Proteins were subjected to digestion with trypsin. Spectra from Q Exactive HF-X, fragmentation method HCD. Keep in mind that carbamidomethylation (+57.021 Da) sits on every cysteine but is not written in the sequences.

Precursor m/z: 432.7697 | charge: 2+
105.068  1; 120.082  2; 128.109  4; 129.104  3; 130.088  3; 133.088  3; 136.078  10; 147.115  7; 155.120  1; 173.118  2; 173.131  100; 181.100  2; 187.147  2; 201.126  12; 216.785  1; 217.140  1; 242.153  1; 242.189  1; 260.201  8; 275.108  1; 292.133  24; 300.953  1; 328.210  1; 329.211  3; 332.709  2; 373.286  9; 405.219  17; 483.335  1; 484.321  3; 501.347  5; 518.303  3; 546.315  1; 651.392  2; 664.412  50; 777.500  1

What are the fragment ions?
y1 +K (147.12); y2 +L (260.20); y3 +I (373.29); y4 +Q (501.35); y5 +Y (664.41); y5^2 (332.71); y6 +I (777.50); b2 +SI (201.13); y1-18 (129.10); y1-17 (130.09); y2-18 (242.19); y4-18 (483.34); y4-17 (484.32); a2 (173.13); internal QI (242.15); internal YQ (292.13); internal IYQ (405.22); internal IYQI (518.30); imm(Y) (136.08)

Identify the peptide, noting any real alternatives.
SIYQILK (confidence 0.99)

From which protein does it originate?
asparagine synthase (glutamine-hydrolyzing) (asnB, A0AAW8RFJ6, Carnobacterium divergens), residues 167 to 173.

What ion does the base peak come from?
m/z 173.131, ion a2, the first 2 residues (SI), charge 1+, minus CO.

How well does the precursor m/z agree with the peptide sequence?
A theoretical m/z of 432.7631 puts the error at +15.2 ppm.